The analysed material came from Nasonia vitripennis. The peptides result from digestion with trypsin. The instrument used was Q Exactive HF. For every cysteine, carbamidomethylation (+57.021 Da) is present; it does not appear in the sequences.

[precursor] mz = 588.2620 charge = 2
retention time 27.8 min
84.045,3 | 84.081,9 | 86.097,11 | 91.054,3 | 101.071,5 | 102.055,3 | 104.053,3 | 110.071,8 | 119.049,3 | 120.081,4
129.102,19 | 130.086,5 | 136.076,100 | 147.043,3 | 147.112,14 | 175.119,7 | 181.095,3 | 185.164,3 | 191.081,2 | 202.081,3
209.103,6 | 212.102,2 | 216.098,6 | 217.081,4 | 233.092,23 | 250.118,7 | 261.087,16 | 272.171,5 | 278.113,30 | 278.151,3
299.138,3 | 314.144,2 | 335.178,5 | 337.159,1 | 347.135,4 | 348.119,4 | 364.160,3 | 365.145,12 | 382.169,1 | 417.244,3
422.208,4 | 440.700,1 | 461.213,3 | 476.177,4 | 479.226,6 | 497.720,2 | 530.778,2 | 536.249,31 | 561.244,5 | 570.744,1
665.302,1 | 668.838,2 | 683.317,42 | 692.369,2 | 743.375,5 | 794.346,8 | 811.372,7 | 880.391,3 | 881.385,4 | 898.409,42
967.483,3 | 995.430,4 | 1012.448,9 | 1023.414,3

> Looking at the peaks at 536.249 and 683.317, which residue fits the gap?
For a gap of 147.068, the match is phenylalanine (F), with residue mass 147.068.

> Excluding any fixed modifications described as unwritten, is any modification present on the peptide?
Nope.

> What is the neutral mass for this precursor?
Neutral mass = 2 × (m/z − 1.00728) = 1174.509 Da.

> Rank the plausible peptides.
{"YNSQFGGSGMK": "99%"}

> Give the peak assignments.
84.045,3 imm. Q-NH3 | 84.081,9 imm. K-NH3 | 86.097,11 unassigned | 91.054,3 unassigned | 101.071,5 imm. Q | 102.055,3 unassigned | 104.053,3 imm. M | 110.071,8 unassigned | 119.049,3 unassigned | 120.081,4 imm. F
129.102,19 y1-H2O | 130.086,5 y1-NH3 | 136.076,100 imm. Y | 147.043,3 unassigned | 147.112,14 y1 | 175.119,7 unassigned | 181.095,3 unassigned | 185.164,3 unassigned | 191.081,2 unassigned | 202.081,3 int. NS
209.103,6 unassigned | 212.102,2 unassigned | 216.098,6 int. SQ | 217.081,4 unassigned | 233.092,23 unassigned | 250.118,7 a2 | 261.087,16 b2-NH3 | 272.171,5 unassigned | 278.113,30 b2 | 278.151,3 y2
299.138,3 unassigned | 314.144,2 unassigned | 335.178,5 y3 | 337.159,1 unassigned | 347.135,4 b3-H2O | 348.119,4 b3-NH3 | 364.160,3 unassigned | 365.145,12 b3 | 382.169,1 unassigned | 417.244,3 unassigned
422.208,4 y4 | 440.700,1 y9-H2O++ | 461.213,3 y5-H2O | 476.177,4 b4-NH3 | 479.226,6 y5 | 497.720,2 y10-H2O++ | 530.778,2 unassigned | 536.249,31 y6 | 561.244,5 unassigned | 570.744,1 unassigned
665.302,1 y7-H2O | 668.838,2 unassigned | 683.317,42 y7 | 692.369,2 unassigned | 743.375,5 unassigned | 794.346,8 y8-NH3 | 811.372,7 y8 | 880.391,3 y9-H2O | 881.385,4 y9-NH3 | 898.409,42 y9
967.483,3 unassigned | 995.430,4 y10-NH3 | 1012.448,9 y10 | 1023.414,3 unassigned